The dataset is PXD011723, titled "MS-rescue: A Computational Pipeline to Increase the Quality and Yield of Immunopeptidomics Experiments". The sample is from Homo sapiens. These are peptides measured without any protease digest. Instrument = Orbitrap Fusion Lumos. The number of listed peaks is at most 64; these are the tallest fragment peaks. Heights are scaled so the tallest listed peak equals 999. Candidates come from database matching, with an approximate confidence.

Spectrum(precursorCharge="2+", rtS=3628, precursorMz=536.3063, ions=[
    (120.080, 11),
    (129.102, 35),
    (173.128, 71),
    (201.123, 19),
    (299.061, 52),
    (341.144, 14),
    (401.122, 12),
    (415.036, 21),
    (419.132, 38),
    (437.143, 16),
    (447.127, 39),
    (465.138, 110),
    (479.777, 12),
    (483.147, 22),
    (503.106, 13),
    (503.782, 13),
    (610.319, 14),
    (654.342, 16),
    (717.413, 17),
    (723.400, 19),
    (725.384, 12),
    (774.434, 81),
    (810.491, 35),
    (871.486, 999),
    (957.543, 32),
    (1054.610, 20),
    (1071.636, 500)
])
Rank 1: SLPGADSLLAK (strong)
Mods: none | Chemical formula: C47H82N12O16 | Monoisotopic mass: 1070.5972 Da | Mass error: +0.8 ppm | Share of listed intensity explained: 55% | Taxon: Homo sapiens | Stretches of unproven order: S1-L2, A5-K11
Fragment assignments: 129.102 = y1-H2O; 173.128 = a2; 201.123 = b2; 341.144 = int. PGAD; 717.413 = y7; 774.434 = y8; 871.486 = y9